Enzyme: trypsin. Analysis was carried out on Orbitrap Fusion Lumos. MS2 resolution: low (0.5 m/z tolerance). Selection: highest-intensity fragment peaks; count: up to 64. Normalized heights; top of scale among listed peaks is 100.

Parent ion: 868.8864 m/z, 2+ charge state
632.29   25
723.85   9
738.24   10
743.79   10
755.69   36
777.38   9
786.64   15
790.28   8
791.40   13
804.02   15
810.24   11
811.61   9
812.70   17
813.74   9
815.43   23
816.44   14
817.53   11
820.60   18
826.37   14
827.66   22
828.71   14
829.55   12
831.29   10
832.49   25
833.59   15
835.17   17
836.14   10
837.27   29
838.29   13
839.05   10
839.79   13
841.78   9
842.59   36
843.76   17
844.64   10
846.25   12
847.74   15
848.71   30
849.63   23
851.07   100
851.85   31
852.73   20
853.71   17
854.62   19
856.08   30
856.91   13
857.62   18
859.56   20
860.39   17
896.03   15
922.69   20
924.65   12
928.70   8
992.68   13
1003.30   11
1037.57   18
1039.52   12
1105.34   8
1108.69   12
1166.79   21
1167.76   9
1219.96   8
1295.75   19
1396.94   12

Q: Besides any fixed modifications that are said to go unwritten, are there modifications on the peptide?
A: Yes. Modification entry: oxidation on M8.

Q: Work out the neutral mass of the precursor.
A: Taking the proton mass 1.00728 off the m/z and then multiplying by 2 gives 1735.758 Da.

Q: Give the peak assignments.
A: y7 922.69, y8 +D 1037.57, y9 +E 1166.79, y10 +E 1295.75, y11 +T 1396.94, y12 2+ +L 755.69, y13 2+ +N 812.70, y9 13C 1167.76

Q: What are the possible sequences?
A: LNLTEEDM[+15.9949]QEDLDR (near certain)